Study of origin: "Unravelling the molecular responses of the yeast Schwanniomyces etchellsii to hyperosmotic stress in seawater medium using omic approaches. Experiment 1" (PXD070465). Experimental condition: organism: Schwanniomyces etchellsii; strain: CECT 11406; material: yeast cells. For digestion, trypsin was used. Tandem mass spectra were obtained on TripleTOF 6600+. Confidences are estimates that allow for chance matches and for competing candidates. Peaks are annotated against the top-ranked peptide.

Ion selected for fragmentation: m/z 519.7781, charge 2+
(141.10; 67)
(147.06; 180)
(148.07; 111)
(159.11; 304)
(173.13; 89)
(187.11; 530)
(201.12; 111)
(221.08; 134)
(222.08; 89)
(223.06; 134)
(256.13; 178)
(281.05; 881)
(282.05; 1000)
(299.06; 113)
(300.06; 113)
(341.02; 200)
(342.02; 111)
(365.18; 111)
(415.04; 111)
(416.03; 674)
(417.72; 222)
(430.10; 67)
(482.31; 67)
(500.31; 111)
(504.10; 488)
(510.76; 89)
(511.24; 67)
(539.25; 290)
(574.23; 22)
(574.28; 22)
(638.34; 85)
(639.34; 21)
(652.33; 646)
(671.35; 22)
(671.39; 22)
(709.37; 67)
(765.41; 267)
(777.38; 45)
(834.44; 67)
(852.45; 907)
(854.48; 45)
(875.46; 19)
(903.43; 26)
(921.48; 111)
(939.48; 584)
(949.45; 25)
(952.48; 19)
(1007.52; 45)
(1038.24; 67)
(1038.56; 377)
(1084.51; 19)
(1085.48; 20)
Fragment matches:
159.11	a(2)
173.13	int SL-CO
187.11	b(2)
201.12	int SL
256.13	b(3)-H2O
365.18	y(3)
417.72	y(8)-H2O++
500.31	b(5)
539.25	y(5)
652.33	y(6)
765.41	y(7)
834.44	y(8)-H2O
852.45	y(8)
939.48	y(9)
Top candidate: VSSLLSSSMK - secure
Calculated monoisotopic mass: 1037.5427 Da
Precursor mass error: -1.0 ppm
Matched intensity: 43%
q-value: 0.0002
Measured neutral mass: 1037.542 Da